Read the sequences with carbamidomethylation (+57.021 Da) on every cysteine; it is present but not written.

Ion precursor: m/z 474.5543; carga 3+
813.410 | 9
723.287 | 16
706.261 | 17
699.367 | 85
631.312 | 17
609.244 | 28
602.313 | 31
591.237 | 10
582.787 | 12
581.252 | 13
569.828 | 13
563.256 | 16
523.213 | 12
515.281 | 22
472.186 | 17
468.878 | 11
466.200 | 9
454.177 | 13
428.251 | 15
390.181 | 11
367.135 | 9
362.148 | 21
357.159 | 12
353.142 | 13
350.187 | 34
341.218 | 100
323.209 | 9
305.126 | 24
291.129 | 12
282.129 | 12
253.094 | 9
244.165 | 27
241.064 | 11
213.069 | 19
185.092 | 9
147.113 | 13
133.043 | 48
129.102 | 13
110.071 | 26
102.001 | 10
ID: CPVDHNPSSSPPK (confidence 99%)
Mods: only the fixed ones | Monoisotopic mass: 1420.6405 Da | Precursor error: +0.4 ppm | Share of listed intensity explained: 86% | Bond coverage: 12 of 12 | Order not shown by the fragments: none
Peak annotations:
147.113 y1 +K
244.165 y2 +P
341.218 y3 +P
428.251 y4 +S
515.281 y5 +S
602.313 y6 +S
699.367 y7 +P
350.187 y7²⁺
813.410 y8 +N
582.787 y11²⁺ +VDH
631.312 y12²⁺ +P
357.159 b3 +CPV
472.186 b4 +D
609.244 b5 +H
305.126 b5²⁺
723.287 b6 +N
362.148 b6²⁺
129.102 y1-H2O
323.209 y3-H2O
591.237 b5-H2O
706.261 b6-NH3
353.142 b6-H2O²⁺
133.043 a1
581.252 a5
468.878 prec-NH3³⁺
185.092 int(PS)
253.094 int(DH)
367.135 int(DHN)
466.200 int(VDHN)
563.256 int(PVDHN)
110.071 H immonium

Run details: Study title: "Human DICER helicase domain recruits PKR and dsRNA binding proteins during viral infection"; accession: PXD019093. The sample derives from Homo sapiens. Conditions of this sample: material: cell lysate; treatment: Sindbis virus (SINV-GFP) infection; extract: anti-HA immunoprecipitation. Measured on Q Exactive.